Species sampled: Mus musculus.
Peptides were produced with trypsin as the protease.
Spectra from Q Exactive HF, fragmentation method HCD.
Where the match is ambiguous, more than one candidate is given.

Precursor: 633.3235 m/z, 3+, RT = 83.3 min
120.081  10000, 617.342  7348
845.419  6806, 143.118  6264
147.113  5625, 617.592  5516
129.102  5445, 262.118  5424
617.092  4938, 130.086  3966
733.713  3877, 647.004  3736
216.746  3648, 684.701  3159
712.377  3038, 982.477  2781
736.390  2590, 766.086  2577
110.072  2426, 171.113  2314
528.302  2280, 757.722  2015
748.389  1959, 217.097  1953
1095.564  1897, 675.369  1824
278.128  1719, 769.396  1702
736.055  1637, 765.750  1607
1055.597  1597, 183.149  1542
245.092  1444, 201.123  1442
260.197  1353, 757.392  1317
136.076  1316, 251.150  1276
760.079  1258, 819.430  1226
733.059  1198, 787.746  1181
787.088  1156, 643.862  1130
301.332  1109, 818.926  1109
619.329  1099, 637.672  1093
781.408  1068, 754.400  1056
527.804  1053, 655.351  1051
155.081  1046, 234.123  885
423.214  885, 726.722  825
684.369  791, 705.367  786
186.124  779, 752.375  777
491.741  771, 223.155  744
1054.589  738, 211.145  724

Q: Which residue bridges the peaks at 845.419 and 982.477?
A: The spacing comes out at 137.058. That corresponds to histidine (H), residue mass 137.059.

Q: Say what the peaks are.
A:
  110.072 immonium H
  120.081 immonium F
  234.123 a2
  245.092 b2-NH3
  262.118 b2
  278.128 y2
  423.214 y7^2+
  491.741 y8^2+
  619.329 y5
  655.351 y11^2+
  712.377 y12^2+
  769.396 y13^2+
  818.926 y14^2+
  819.430 y14^2+ M+1
  845.419 y7
  982.477 y8
  1095.564 y9

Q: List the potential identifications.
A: FNVNNTILHPEIVECR (prob. 99%)

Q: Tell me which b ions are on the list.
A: b2.